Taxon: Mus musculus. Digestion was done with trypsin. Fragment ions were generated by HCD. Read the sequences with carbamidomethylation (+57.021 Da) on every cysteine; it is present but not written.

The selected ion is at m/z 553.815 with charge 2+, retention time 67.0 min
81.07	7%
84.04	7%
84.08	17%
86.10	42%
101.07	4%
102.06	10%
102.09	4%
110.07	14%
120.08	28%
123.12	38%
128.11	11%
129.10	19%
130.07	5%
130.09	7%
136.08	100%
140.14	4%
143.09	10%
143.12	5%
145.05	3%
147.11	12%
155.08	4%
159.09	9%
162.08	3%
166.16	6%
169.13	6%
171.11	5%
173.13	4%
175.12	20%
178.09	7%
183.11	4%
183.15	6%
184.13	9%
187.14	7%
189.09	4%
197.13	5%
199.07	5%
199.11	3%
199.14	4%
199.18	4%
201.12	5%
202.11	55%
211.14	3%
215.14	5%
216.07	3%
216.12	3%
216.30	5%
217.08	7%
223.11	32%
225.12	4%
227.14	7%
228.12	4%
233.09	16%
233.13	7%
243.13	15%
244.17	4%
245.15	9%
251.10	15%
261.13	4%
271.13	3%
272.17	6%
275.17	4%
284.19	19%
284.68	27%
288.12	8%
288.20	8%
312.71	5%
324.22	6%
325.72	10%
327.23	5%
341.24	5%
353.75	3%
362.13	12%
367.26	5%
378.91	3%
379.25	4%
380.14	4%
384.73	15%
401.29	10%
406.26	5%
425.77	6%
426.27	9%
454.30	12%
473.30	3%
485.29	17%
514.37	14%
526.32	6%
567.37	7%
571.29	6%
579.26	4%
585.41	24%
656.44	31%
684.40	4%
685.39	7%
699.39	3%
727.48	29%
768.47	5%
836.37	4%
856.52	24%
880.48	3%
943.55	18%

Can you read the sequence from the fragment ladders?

In neutral form, the 2+ precursor at m/z 553.815 has a mass of 1105.615 Da.

Reading the y ions from the C-terminus, with water plus a proton (19.018) as the start:
y1 175.12: +156.10 = R
y2 288.20: +113.08 = L/I
y3 401.29: +113.09 = L/I
y4 514.37: +113.08 = L/I
y5 585.41: +71.04 = A
y6 656.44: +71.03 = A
y7 727.48: +71.04 = A
y8 856.52: +129.04 = E
y9 943.55: +87.03 = S
From the last y ion to the whole peptide (MH+): 163.07 = Y

b ladder from the N-terminus, baseline proton = 1.007:
b2 251.10: +250.09 = a gap, perhaps S + Y
b3 380.14: +129.04 = E

Spectrum assigned to YSEAAALLIR (calc. 1105.613 Da). The masses do not tell L from I, so that choice is not read from the ladders.

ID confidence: very high, 99%
Matched peaks: 175.12 (y1), 288.20 (y2), 401.29 (y3), 514.37 (y4), 585.41 (y5), 656.44 (y6), 727.48 (y7), 856.52 (y8), 943.55 (y9), 251.10 (b2), 380.14 (b3), 233.09 (b2-H2O), 362.13 (b3-H2O), 223.11 (a2), 288.12 (SEA internal), 84.04 (immonium E-H2O), 86.10 (immonium L/I), 102.06 (immonium E), 136.08 (immonium Y)